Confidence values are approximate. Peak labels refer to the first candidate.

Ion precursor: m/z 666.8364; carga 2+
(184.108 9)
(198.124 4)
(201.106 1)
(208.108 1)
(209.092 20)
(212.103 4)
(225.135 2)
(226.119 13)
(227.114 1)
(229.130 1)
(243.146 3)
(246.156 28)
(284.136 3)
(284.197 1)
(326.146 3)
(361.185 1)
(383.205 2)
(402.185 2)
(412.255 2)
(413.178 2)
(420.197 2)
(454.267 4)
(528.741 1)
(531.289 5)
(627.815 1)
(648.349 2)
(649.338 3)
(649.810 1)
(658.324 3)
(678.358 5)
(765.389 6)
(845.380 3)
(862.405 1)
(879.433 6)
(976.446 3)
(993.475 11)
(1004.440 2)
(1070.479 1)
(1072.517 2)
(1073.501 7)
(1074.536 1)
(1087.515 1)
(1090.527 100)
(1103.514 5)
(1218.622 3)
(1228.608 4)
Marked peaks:
246.16	y2
361.19	y3
531.29	y5
678.36	y6
765.39	y7
879.43	y8
993.48	y9
1090.53	y10
1218.62	y11
243.15	b2
1087.52	b10
229.13	y2-NH3
862.41	y8-NH3
976.45	y9-NH3
1072.52	y10-H2O
1073.50	y10-NH3
225.14	b2-H2O
226.12	b2-NH3
658.32	precursor-NH3^2
184.11	int. PN-CO
212.10	int. PN
326.15	int. PNN
413.18	int. PNNS
Interpretation: NKPNNSFGLDAR 99%
Modifications: none
Chemical formula: C56H89N19O19
Error: +0.0 ppm
Matched intensity: 76%
Observed mass: 1331.658 Da

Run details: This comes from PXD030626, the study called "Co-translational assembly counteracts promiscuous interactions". This sample is of Saccharomyces cerevisiae origin. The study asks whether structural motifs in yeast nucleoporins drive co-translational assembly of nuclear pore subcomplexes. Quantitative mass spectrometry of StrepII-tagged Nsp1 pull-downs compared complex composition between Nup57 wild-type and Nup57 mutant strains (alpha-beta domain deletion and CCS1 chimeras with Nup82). Strep-Tactin affinity pull-down eluates reduced (TCEP), alkylated (IAA), S-trap tryptic digestion, OASIS desalting; nano-LC C18 (50 cm) 90 min gradient, data-dependent HCD on Orbitrap Fusion Lumos. Experimental condition: material: affinity pull-down eluate. Protease used: trypsin. Instrument = Orbitrap Fusion Lumos. Processing: isotope clusters collapsed and converted to charge 1; other peaks left as measured.